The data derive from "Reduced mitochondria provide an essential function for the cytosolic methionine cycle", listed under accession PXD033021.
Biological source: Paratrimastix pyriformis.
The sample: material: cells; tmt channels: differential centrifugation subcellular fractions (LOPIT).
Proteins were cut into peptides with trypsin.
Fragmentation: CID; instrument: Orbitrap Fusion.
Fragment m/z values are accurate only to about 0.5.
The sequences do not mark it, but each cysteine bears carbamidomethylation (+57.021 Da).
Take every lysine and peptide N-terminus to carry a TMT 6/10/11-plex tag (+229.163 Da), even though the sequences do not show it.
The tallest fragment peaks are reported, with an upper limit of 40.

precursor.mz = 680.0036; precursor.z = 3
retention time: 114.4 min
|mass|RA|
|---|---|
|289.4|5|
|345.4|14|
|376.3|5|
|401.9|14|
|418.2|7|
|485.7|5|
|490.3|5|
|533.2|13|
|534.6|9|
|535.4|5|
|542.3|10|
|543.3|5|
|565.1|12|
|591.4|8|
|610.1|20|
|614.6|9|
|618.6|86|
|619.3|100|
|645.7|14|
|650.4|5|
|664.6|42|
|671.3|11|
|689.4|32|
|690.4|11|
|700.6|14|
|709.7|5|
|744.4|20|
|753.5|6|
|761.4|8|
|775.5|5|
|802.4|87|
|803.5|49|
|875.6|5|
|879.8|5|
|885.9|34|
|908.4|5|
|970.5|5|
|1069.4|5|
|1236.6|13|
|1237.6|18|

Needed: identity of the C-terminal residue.
Arginine, written R.

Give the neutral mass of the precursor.
A neutral mass of 2036.989 Da follows from (m/z − 1.00728) × 3.

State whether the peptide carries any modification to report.
Yes. On the peptide: oxidation on M9.

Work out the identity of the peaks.
345.4 (b4 2+), 401.9 (b5 2+), 418.2 (y3), 485.7 (b7 2+), 533.2 (y4), 534.6 (y8 2+), 542.3 (b3), 618.6 (y10 2+), 689.4 (b4), 690.4 (b4 isotope), 744.4 (b11-H2O 2+ or y6-NH3), 753.5 (b11 2+), 761.4 (y6), 802.4 (b5), 803.5 (b5 isotope), 875.6 (b13 2+), 908.4 (y7), 970.5 (b7), 1236.6 (y10)

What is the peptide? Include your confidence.
AQIFLPACM(ox)DLDENR
P(correct): 99%
Alternatives: none close

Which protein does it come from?
Acyl-CoA synthetase (PAPYR_4350, A0ABQ8UNM6), residues 172 to 186.

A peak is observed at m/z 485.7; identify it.
The peak at m/z 485.7 comes from b7 2+, that is, the first 7 residues (AQIFLPA), charge 2+.